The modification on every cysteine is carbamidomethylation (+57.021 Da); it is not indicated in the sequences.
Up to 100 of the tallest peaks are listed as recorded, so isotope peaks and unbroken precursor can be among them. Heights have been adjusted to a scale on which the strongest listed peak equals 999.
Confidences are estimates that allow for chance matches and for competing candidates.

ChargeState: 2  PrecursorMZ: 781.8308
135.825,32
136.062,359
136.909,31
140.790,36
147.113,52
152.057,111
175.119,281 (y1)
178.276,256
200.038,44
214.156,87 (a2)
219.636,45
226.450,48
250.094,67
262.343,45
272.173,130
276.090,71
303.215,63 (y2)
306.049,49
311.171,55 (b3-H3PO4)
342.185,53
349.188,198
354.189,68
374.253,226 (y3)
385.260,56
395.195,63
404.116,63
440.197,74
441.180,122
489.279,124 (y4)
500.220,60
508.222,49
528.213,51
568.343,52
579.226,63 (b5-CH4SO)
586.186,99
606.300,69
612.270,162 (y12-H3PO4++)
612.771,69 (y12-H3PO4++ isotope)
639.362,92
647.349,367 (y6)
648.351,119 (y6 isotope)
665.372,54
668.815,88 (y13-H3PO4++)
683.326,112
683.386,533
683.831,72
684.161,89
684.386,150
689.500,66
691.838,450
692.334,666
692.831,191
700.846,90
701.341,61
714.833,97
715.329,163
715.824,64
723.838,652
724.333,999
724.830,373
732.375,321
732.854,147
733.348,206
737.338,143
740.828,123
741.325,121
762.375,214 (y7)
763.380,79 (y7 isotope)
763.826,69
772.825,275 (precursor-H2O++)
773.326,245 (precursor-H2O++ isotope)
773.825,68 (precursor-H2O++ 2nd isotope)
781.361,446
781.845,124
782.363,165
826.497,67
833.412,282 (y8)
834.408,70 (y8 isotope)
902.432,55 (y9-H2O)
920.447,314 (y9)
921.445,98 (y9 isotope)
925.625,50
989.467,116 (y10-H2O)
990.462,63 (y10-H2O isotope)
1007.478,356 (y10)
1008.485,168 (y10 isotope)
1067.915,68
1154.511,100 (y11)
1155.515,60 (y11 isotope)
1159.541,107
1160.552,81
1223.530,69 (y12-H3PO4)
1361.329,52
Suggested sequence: QLS(+79.97)M(+15.99)SSADSADAKR
How sure: 0.98
Modifications: phosphorylation on S3 and oxidation on M4
Precursor error: +1.7 ppm
Intensity explained: 31%
Cleavages seen: 10 of 13
Precursor neutral mass: 1561.647 Da

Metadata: The study's record names Saccharomyces cerevisiae and Homo sapiens. The sample: extract: phosphopeptides (Fe(III)-IMAC enrichment). Acquisition instrument: Orbitrap Fusion Lumos.